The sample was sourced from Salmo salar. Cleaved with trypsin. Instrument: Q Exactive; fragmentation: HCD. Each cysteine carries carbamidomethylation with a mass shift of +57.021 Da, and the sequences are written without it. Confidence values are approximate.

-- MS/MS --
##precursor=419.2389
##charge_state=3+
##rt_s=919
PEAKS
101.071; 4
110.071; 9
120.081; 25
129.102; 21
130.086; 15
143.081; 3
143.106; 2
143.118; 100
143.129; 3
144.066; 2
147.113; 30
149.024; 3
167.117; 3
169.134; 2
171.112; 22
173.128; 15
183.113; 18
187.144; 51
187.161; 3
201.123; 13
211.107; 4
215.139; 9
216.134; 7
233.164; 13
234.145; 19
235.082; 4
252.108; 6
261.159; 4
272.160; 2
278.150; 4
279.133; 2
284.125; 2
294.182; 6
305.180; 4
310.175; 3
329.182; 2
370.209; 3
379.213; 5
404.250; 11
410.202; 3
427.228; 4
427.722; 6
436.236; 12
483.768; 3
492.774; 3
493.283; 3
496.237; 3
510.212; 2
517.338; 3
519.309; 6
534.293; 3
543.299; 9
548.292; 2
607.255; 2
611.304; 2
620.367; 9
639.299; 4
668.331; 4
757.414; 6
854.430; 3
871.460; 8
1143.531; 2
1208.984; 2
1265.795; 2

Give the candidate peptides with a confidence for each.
{"AVTINHTTLASK": "near certain, 99%"}

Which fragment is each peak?
110.07 [imm. H] | 129.10 [y_1-18] | 130.09 [y_1-17] | 143.12 [a_2] | 147.11 [y_1] | 171.11 [b_2] | 187.14 [int. TI-28] | 201.12 [y_4-17^2+] | 215.14 [int. TI] | 216.13 [y_2-18] | 234.15 [y_2] | 252.11 [int. NH] | 272.16 [b_3] | 305.18 [y_3] | 329.18 [int. TIN] | 370.21 [y_7-18^2+] | 379.21 [y_7^2+] | 427.23 [y_8-18^2+] | 427.72 [y_8-17^2+] | 436.24 [y_8^2+] | 483.77 [y_9-18^2+] | 492.77 [y_9^2+] | 519.31 [y_5] | 534.29 [y_10-18^2+] | 543.30 [y_10^2+] | 620.37 [y_6] | 757.41 [y_7] | 854.43 [y_8-17] | 871.46 [y_8]

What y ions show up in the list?
y1, y2, y3, y5, y6, y7, y8, y9 and y10.

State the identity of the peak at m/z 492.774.
m/z 492.774 is y_9^2+: the last 9 residues (INHTTLASK), charge 2+.